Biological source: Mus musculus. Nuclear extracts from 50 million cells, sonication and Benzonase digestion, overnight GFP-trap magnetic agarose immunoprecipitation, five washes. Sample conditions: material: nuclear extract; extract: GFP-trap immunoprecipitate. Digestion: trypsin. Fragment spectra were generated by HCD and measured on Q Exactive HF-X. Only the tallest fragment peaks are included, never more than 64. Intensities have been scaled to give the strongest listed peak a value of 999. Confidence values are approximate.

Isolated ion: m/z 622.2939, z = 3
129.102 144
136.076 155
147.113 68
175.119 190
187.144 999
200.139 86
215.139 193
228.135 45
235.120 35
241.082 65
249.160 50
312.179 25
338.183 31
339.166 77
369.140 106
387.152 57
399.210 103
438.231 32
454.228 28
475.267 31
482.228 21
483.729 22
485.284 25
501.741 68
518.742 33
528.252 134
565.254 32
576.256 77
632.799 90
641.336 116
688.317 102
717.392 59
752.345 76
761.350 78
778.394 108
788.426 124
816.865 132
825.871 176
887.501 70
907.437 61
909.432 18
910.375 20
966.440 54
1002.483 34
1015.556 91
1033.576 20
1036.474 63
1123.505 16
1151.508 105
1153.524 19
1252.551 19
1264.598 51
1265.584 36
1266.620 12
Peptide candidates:
1. TIEEQLDEEHLESHR [0.99]
Modifications: none | Elemental formula: C77H121N23O31 | Theoretical neutral mass: 1863.8599 Da | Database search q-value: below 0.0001 | Species: Mus musculus | Neutral mass: 1863.860 Da
Ion assignments: 175.12 is y1 | 187.14 is a2 | 215.14 is b2 | 312.18 is y2 | 369.14 is int EEQ-H2O | 387.15 is int EEQ | 399.21 is y3 | 518.74 is y8 2+ | 528.25 is y4 | 576.26 is y9 2+ | 632.80 is y10 2+ | 641.34 is y5 | 688.32 is y11-NH3 2+ | 752.35 is y12-H2O 2+ | 761.35 is y12 2+ | 778.39 is y6 | 816.87 is y13-H2O 2+ | 825.87 is y13 2+ | 907.44 is y7 | 1036.47 is y8 | 1151.51 is y9 | 1264.60 is y10